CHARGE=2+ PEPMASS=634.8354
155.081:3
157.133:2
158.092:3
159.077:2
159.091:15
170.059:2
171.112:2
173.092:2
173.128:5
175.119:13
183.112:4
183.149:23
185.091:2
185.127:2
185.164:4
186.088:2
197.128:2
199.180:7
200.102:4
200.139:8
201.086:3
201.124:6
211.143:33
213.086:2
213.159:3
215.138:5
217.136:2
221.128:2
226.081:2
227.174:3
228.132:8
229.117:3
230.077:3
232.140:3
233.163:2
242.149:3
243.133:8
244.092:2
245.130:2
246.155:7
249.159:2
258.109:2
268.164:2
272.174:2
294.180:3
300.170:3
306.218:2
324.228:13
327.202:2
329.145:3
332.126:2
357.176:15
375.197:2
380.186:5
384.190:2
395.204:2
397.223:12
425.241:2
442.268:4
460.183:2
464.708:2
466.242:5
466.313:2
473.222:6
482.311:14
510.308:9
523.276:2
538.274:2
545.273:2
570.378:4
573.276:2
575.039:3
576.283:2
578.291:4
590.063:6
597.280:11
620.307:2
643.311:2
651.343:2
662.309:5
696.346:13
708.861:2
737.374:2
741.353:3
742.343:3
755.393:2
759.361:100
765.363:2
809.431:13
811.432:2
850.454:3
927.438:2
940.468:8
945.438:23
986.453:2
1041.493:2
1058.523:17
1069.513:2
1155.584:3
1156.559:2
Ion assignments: 175.12 y1 +R; 246.16 y2 +A; 375.20 y3 +E; 662.31 y6 +SAE; 759.36 y7 +P; 380.19 y7(2+); 945.44 y8 +W; 473.22 y8(2+); 1058.52 y9 +L; 1155.58 y10 +P; 578.29 y10(2+); 211.14 b2 +LP; 324.23 b3 +L; 510.31 b4 +W; 158.09 y1-NH3; 741.35 y7-H2O; 927.44 y8-H2O; 464.71 y8-NH3(2+); 1041.49 y9-NH3; 306.22 b3-H2O; 183.15 a2; 482.31 a4; 159.08 int(SA); 173.09 int(AE-CO); 185.09 int(PS); 201.09 int(AE); 272.17 int(LW-CO); 300.17 int(LW); 397.22 int(PLW); 159.09 W immonium
Shortlist: {"LPLWPSAEEAR": "almost certain, 99%"}
Modified residues: none; Formula: C58H89N15O17; Monoisotopic mass: 1267.6561 Da; Intensity explained: 57%; Order not fixed by the main ion series: S6-E8

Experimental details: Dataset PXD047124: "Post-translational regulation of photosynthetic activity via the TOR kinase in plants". Origin (species): Nicotiana benthamiana. Agroinfiltrated leaves; biotin-labelled proteins enriched on streptavidin beads, or GFP-fusions immunoprecipitated with anti-GFP nanobody beads; on-bead or S-trap trypsin digestion; C18 nanoLC, Q Exactive Plus positive mode, top-10 DDA. Sample conditions: material: leaf; treatment: biotin labelling; time: 2 h; extract: streptavidin enrichment of biotinylated proteins. Proteins were digested with trypsin. Peptide fragmentation: HCD.